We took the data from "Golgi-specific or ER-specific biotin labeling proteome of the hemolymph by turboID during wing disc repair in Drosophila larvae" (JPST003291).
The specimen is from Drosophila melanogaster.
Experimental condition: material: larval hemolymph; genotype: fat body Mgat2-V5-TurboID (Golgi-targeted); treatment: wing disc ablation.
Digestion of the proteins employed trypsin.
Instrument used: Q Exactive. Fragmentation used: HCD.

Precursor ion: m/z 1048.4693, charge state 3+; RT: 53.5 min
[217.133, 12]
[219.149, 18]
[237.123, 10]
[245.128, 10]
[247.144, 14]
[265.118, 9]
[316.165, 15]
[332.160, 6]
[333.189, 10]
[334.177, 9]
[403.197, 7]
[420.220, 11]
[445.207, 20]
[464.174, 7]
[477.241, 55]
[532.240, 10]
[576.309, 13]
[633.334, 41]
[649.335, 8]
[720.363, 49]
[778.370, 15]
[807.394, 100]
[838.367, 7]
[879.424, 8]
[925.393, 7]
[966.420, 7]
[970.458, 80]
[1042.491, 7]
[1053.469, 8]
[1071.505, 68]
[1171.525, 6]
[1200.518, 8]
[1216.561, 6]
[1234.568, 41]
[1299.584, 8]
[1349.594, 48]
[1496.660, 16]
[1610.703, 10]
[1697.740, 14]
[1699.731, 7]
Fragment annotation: y3 = 333.189, y4 = 420.220, y5 = 477.241, y6 = 576.309, y7 = 633.334, y8 = 720.363, y9 = 807.394, y10 = 970.458, y11 = 1071.505, y12 = 1234.568, y13 = 1349.594, y14 = 1496.660, y15 = 1610.703, y16 = 1697.740, y26 3+ = 966.420, b2 = 247.144, b3 = 334.177, b6 = 649.335, b7 = 778.370, b8 = 879.424, b9 = 1042.491, b10 = 1171.525, b11 = 1299.584, y4-NH3 = 403.197, y12-H2O = 1216.561, b3-H2O = 316.165, a2 = 219.149, int. PF-CO = 217.133, int. TY-CO = 237.123, int. PF = 245.128, int. TY = 265.118, int. SPF = 332.160, int. PFAE = 445.207, int. SNFD = 464.174
Possible peptides:
  FVSPFAETYEQFSNFDYTYSSGVGSGTR (prob. 0.99)
Formula: C143H195N33O48; Precursor error: +0.9 ppm; Intensity explained: 94%; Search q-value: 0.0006; Protein: Larval serum protein 1 gamma chain (Lsp1gamma, P11997); Residues: 687-714; Precursor neutral mass: 3142.386 Da; Specificity: one end was not made by the enzyme; Order taken from the database: F1-V2, P4-A6, G26-R28